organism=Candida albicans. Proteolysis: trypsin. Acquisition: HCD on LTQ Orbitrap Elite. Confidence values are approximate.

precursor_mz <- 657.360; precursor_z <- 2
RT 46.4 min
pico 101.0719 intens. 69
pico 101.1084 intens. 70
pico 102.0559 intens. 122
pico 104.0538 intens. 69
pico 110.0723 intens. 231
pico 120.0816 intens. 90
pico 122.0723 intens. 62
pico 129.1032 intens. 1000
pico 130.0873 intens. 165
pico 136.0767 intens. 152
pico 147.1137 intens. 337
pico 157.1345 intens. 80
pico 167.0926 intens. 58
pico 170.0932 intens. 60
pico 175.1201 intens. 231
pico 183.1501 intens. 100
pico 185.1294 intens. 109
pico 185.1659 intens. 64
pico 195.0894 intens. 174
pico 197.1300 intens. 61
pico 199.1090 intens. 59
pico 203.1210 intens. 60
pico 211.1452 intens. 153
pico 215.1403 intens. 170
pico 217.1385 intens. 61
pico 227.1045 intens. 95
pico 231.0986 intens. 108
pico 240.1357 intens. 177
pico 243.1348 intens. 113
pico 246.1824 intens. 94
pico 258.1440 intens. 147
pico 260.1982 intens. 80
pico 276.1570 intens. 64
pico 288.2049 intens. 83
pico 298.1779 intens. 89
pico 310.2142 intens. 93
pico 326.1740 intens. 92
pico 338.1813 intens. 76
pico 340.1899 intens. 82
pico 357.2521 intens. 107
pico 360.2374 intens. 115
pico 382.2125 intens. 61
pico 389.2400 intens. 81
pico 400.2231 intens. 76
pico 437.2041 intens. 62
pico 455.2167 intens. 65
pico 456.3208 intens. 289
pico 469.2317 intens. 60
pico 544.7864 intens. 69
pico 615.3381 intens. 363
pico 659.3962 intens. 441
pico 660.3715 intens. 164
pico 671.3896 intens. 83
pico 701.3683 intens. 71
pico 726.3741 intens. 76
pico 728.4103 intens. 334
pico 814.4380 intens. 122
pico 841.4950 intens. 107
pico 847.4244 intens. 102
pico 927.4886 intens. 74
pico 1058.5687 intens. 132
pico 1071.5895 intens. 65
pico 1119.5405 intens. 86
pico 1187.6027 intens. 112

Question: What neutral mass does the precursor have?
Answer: It is 1312.705 Da, since (m/z − 1.00728) × 2 gives that value.

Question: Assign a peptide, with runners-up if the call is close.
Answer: ELTEIGPVDGKR
Match probability: 99%

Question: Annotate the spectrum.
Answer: imm K 101.1084; a1 102.0559; y1 175.1201; a2 215.1403; b2 243.1348; b3-H2O 326.1740; y3 360.2374; b4-H2O 455.2167; y6 671.3896; y7 728.4103; y8 841.4950; y10 1071.5895

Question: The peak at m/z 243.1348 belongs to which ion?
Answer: The peak at m/z 243.1348 comes from b2, that is, the first 2 residues (EL), charge 1+.

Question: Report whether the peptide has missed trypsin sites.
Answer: Uncut after K11; total 1.

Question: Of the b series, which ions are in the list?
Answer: b2.